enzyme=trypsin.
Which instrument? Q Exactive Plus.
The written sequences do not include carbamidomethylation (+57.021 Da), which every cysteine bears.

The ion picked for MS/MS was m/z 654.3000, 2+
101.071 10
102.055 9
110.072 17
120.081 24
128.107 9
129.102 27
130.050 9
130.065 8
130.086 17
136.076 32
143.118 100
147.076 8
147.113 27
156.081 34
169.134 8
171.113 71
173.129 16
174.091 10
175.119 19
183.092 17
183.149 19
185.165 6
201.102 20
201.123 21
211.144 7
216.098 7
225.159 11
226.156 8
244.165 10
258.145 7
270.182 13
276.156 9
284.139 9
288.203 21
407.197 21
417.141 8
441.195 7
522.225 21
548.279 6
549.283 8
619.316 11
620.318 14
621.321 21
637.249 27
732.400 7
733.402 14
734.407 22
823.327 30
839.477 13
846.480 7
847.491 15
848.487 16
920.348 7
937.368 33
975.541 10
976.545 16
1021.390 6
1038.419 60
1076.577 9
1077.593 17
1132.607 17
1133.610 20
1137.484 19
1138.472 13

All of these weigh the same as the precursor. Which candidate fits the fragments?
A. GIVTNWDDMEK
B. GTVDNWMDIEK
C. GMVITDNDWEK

Pick A, GIVTNWDDMEK. b and y ion matches: 11 for A, 3 for B and 2 for C.

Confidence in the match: 0.99
Marked peaks:
* 102.055 = immonium E
* 129.102 = y1-H2O
* 130.086 = y1-NH3
* 143.118 = a2
* 147.113 = y1
* 171.113 = b2
* 173.129 = int(VT-CO)
* 201.123 = int(VT)
* 216.098 = int(TN)
* 258.145 = y2-H2O
* 270.182 = b3
* 276.156 = y2
* 407.197 = y3
* 417.141 = int(WDD)
* 522.225 = y4
* 637.249 = y5
* 823.327 = y6
* 920.348 = y7-NH3
* 937.368 = y7
* 1021.390 = y8-NH3
* 1038.419 = y8
* 1137.484 = y9